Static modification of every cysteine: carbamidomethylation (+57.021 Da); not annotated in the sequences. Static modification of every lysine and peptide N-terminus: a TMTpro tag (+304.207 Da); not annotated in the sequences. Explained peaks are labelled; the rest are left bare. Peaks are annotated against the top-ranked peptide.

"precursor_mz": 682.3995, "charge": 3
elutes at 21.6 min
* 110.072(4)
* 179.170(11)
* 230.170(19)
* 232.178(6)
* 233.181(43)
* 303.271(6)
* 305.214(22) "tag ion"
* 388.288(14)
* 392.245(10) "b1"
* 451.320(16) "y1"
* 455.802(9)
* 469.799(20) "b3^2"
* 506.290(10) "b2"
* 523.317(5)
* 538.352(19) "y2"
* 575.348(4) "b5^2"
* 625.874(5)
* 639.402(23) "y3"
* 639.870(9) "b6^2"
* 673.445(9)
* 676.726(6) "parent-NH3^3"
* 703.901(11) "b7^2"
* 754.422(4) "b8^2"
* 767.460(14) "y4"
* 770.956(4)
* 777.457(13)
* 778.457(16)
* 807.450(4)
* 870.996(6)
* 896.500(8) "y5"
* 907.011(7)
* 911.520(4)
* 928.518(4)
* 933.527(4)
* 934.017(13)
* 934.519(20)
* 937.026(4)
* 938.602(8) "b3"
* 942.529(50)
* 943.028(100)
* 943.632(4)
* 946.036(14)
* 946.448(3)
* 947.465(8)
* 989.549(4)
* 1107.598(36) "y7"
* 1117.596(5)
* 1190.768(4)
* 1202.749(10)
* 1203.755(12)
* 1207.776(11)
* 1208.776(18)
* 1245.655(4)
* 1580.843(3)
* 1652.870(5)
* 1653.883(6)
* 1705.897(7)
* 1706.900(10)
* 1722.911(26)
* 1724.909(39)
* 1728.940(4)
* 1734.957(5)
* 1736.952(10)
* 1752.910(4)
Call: SNKPNEQTSK (prob. 0.99)
Modifications: only the fixed ones
Molecular formula: C69[13C]21H152N18[15N]6O28
Monoisotopic mass: 2044.1735 Da
Error: +1.6 ppm
Intensity explained: 27%
Backbone bonds with an ion: 8 of 9
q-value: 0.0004
From protein: Breast cancer type 1 susceptibility protein (BRCA1, P38398)
Position in protein: 681-690
Species: Homo sapiens
Stretches of unproven order: P4-N5

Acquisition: Sample organism: Homo sapiens. The digestion used trypsin. The fragmentation method was HCD, and the measurements were made on Q Exactive HF.